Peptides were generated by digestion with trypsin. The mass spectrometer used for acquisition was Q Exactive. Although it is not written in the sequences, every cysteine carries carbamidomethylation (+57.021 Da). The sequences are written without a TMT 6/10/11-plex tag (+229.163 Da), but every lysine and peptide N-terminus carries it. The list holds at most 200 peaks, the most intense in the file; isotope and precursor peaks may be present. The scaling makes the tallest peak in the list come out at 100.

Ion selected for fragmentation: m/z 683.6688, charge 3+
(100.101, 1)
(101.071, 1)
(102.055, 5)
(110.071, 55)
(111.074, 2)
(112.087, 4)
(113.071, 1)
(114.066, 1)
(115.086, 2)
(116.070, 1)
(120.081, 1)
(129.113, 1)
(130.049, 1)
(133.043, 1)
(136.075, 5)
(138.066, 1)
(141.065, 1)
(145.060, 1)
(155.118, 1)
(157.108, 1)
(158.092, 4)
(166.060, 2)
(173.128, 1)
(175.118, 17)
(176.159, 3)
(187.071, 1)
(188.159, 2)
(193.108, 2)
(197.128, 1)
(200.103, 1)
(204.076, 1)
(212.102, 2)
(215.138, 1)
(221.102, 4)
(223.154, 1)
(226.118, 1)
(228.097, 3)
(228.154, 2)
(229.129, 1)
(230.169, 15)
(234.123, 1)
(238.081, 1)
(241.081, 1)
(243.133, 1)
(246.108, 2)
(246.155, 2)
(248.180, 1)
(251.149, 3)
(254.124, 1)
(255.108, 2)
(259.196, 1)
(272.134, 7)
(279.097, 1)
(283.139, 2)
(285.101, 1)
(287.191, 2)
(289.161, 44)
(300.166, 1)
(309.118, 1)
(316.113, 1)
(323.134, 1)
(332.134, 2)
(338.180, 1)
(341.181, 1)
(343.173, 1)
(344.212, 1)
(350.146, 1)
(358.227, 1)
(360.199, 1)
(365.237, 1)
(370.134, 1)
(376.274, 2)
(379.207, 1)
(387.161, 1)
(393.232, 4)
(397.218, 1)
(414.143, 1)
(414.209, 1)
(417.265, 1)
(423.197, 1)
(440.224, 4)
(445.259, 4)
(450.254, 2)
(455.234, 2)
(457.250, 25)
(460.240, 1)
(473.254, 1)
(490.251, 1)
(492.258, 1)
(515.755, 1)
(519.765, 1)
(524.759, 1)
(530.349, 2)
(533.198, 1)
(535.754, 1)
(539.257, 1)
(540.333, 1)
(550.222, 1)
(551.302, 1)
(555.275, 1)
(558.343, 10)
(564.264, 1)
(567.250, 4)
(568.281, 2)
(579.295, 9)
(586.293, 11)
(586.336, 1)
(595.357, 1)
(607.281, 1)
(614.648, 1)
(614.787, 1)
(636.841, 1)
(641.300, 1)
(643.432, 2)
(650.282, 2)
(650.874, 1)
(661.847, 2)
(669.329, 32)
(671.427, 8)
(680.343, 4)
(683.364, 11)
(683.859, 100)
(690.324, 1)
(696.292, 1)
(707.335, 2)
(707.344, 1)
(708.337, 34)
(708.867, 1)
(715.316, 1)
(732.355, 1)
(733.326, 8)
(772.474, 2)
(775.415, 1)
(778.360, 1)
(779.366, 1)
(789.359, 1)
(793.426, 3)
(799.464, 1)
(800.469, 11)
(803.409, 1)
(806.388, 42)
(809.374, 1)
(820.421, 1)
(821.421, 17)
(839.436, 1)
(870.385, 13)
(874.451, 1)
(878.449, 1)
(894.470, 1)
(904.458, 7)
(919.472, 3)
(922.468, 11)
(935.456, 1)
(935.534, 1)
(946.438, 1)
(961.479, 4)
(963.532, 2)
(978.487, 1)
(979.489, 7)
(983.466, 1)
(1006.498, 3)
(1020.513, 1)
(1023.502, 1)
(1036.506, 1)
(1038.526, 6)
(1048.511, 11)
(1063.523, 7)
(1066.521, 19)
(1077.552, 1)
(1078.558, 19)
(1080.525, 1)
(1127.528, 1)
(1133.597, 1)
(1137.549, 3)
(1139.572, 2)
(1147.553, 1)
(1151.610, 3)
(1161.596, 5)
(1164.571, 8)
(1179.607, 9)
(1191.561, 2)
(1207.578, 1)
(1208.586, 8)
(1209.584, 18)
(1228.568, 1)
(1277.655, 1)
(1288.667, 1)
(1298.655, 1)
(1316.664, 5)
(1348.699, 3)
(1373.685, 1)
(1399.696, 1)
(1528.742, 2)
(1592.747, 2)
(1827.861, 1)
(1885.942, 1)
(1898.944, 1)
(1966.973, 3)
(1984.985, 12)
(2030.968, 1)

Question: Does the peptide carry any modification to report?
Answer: Yes - oxidation on M11.

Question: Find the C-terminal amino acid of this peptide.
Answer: R (arginine).

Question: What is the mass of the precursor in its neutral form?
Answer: M = (m/z − 1.00728) × 3 = 2047.985 Da.

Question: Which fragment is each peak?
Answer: 175.12 is y1, 246.16 is y2, 360.20 is y3, 457.25 is y4, 229.13 is y4²⁺, 586.29 is y5, 733.33 is y6, 870.39 is y7, 983.47 is y8, 535.75 is y9²⁺, 1127.53 is y10, 564.26 is y10²⁺, 1228.57 is y11, 614.79 is y11²⁺, 393.23 is b1, 450.25 is b2, 579.30 is b3, 708.34 is b4, 821.42 is b5, 922.47 is b6, 979.49 is b7, 1066.52 is b8, 1179.61 is b9, 1316.66 is b10, 732.36 is b11²⁺, 1592.75 is b12, 157.11 is y1-H2O, 158.09 is y1-NH3, 343.17 is y3-NH3, 440.22 is y4-NH3, 568.28 is y5-H2O, 669.33 is y6-CH4SO, 715.32 is y6-H2O, 806.39 is y7-CH4SO, 919.47 is y8-CH4SO, 1006.50 is y9-CH4SO, 1063.52 is y10-CH4SO, 1164.57 is y11-CH4SO, 1277.66 is y12-CH4SO, 690.32 is b4-H2O, 803.41 is b5-H2O, 904.46 is b6-H2O, 961.48 is b7-H2O, 1048.51 is b8-H2O, 1161.60 is b9-H2O, 1298.66 is b10-H2O, 1399.70 is b11-CH4SO, 1528.74 is b12-CH4SO, 365.24 is a1, 551.30 is a3, 680.34 is a4, 793.43 is a5, 894.47 is a6, 1038.53 is a8, 1151.61 is a9, 1288.67 is a10, 145.06 is internal GS, 187.07 is internal GE, 197.13 is internal IT-H2O, 212.10 is internal PN, 215.14 is internal IT, 223.15 is internal IH-CO, 228.10 is internal TGS-H2O, 243.13 is internal EI, 246.11 is internal TGS, 251.15 is internal IH, 283.14 is internal PNA, 285.10 is internal HM[Oxidation], 316.11 is internal GEE, 338.18 is internal SIH, 414.14 is internal HM[Oxidation]E, 102.06 is immonium E, 110.07 is immonium H, 112.09 is immonium R-NH3, 129.11 is immonium R, 136.08 is immonium Y, 230.17 is intact tag, 111.07 is immonium H iso1

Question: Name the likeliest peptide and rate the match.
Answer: YGEEITGSIHM[Oxidation]EPNAR
P(correct): 0.99

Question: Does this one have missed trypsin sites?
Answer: Missed cleavages: none.